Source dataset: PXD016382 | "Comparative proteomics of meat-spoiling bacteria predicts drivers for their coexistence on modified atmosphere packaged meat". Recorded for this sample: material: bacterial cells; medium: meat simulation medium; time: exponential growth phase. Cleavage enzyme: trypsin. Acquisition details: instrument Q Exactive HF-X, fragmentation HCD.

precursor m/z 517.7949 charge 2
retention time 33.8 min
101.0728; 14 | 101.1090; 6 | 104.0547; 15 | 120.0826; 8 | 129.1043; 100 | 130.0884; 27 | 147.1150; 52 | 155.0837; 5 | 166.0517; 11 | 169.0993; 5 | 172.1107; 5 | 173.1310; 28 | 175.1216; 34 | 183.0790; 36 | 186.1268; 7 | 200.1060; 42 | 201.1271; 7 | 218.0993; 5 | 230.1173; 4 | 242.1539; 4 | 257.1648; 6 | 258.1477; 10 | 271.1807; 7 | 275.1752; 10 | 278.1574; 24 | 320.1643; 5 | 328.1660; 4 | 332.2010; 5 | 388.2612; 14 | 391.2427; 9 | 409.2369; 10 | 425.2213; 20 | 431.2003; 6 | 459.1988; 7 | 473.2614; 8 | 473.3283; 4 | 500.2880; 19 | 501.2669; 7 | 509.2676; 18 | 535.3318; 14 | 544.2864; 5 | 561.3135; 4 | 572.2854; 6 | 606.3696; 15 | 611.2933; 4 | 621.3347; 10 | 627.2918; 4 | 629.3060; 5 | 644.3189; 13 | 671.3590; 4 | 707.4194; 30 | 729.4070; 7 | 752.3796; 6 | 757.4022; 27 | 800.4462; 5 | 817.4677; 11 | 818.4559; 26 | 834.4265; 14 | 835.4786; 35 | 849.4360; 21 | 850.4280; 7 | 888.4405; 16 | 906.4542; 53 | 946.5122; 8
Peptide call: AQQTAFLQK
Est. probability: 99%
Elemental formula: C46H75N13O14 | Monoisotopic mass: 1033.5556 Da | Matched intensity: 52% | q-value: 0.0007 | Neutral mass: 1033.575 Da | Stretches of unproven order: A1-Q2
Peaks accounted for:
101.0728; 14 <imm. Q> | 101.1090; 6 <imm. K> | 104.0547; 15 <unassigned> | 120.0826; 8 <imm. F> | 129.1043; 100 <y1-H2O> | 130.0884; 27 <y1-NH3> | 147.1150; 52 <y1> | 155.0837; 5 <unassigned> | 166.0517; 11 <unassigned> | 169.0993; 5 <unassigned> | 172.1107; 5 <a2> | 173.1310; 28 <unassigned> | 175.1216; 34 <unassigned> | 183.0790; 36 <b2-NH3> | 186.1268; 7 <unassigned> | 200.1060; 42 <b2> | 201.1271; 7 <unassigned> | 218.0993; 5 <unassigned> | 230.1173; 4 <int(QT)> | 242.1539; 4 <int(LQ)> | 257.1648; 6 <y2-H2O> | 258.1477; 10 <y2-NH3> | 271.1807; 7 <unassigned> | 275.1752; 10 <y2> | 278.1574; 24 <unassigned> | 320.1643; 5 <int(TAF)> | 328.1660; 4 <b3> | 332.2010; 5 <int(AFL)> | 388.2612; 14 <y3> | 391.2427; 9 <unassigned> | 409.2369; 10 <y7-H2O^2> | 425.2213; 20 <unassigned> | 431.2003; 6 <unassigned> | 459.1988; 7 <unassigned> | 473.2614; 8 <unassigned> | 473.3283; 4 <unassigned> | 500.2880; 19 <unassigned> | 501.2669; 7 <unassigned> | 509.2676; 18 <unassigned> | 535.3318; 14 <y4> | 544.2864; 5 <unassigned> | 561.3135; 4 <unassigned> | 572.2854; 6 <unassigned> | 606.3696; 15 <y5> | 611.2933; 4 <unassigned> | 621.3347; 10 <unassigned> | 627.2918; 4 <unassigned> | 629.3060; 5 <unassigned> | 644.3189; 13 <unassigned> | 671.3590; 4 <unassigned> | 707.4194; 30 <y6> | 729.4070; 7 <unassigned> | 752.3796; 6 <unassigned> | 757.4022; 27 <unassigned> | 800.4462; 5 <unassigned> | 817.4677; 11 <y7-H2O> | 818.4559; 26 <y7-NH3> | 834.4265; 14 <unassigned> | 835.4786; 35 <y7> | 849.4360; 21 <unassigned> | 850.4280; 7 <unassigned> | 888.4405; 16 <unassigned> | 906.4542; 53 <unassigned> | 946.5122; 8 <y8-NH3>
Probable co-eluting peptide: KGPMTEIMK, 2+, precursor 517.78. Ions: 186.13 b2; 278.16 y2; 391.24 y3; 621.33 y5; 644.32 b6; 752.38 y6; 757.40 b7; 849.44 y7; 888.44 b8; 906.45 y8